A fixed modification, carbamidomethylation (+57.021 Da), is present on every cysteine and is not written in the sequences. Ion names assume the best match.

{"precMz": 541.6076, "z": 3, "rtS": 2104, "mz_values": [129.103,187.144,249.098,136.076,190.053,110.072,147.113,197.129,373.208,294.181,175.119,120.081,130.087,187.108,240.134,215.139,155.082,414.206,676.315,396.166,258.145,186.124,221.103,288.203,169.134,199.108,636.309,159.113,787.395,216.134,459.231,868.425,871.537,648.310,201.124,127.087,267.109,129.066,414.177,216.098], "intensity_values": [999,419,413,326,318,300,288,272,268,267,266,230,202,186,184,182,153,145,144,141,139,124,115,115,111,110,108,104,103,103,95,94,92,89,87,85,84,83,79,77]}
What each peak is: 147.11 = y1; 373.21 = y3; 187.11 = y3^2+; 676.32 = y6; 648.31 = b6; 129.10 = y1-H2O; 130.09 = y1-NH3; 258.15 = y2-H2O; 136.08 = imm. Y
Ranked matches:
  RPYGSSLSVDTSPEK - 90%
Calculated monoisotopic mass: 1621.7948 Da
Precursor mass error: +3.8 ppm
Share of listed intensity explained: 34%
Backbone bonds with an ion: 4 of 14
Organism: Mus musculus
Precursor neutral mass: 1621.801 Da

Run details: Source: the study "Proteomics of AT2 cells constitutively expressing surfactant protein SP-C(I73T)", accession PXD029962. Derived from Mus musculus. Sample details: strain: C57BL/6J; material: isolated lung alveolar type 2 cells; genotype: wild type (WT/CreERT). Proteins were cut into peptides with trypsin. MS instrument: Q Exactive HF | fragmentation: HCD.